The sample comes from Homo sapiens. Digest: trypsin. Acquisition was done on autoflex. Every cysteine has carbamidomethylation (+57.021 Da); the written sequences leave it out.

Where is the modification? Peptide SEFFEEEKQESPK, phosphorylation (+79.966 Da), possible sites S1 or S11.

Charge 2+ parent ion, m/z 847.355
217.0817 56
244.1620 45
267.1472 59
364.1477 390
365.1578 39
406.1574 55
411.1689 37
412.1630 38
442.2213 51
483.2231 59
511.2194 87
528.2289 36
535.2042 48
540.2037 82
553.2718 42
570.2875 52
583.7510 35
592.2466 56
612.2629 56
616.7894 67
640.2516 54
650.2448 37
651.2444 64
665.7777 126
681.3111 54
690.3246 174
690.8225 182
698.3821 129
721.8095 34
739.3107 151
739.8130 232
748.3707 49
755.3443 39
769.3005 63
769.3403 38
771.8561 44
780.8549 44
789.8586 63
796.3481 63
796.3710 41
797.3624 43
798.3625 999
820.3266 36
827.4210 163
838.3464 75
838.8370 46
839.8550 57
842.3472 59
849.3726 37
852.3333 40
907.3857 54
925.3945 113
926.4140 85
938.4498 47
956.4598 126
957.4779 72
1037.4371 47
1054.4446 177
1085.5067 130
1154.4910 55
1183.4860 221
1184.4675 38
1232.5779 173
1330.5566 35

A modification at S11 accounts for b3 at 364.1477, y8 at 1054.4446 and y9 at 1183.4860, whereas one at S1 does not. Result: site S11, SEFFEEEKQES[+79.9663]PK.

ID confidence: 99%
Annotated peaks:
798.3625,precursor-H3PO4++
364.1477,b3
739.8130,y11++ iso1
1183.4860,y9
690.8225,y11-H3PO4++ iso1
1054.4446,y8
690.3246,y11-H3PO4++
1232.5779,y10-H3PO4
827.4210,y7-H3PO4
739.3107,y11++
1085.5067,y9-H3PO4
698.3821,y6-H3PO4
665.7777,y10++
956.4598,y8-H3PO4
925.3945,y7
511.2194,b4
540.2037,y4
838.3464,precursor-H2O++
616.7894,y10-H3PO4++
651.2444,y5-NH3
769.3005,b6
483.2231,a4
592.2466,y9++
217.0817,b2
612.2629,a5
406.1574,internal-FEE
1154.4910,b9
907.3857,y7-H2O
640.2516,b5
570.2875,y5-H3PO4
442.2213,y4-H3PO4
535.2042,internal-FEEE
1037.4371,y8-NH3
838.8370,precursor-NH3++
244.1620,y2
796.3710,y6
650.2448,y5-H2O
411.1689,y3
1330.5566,y10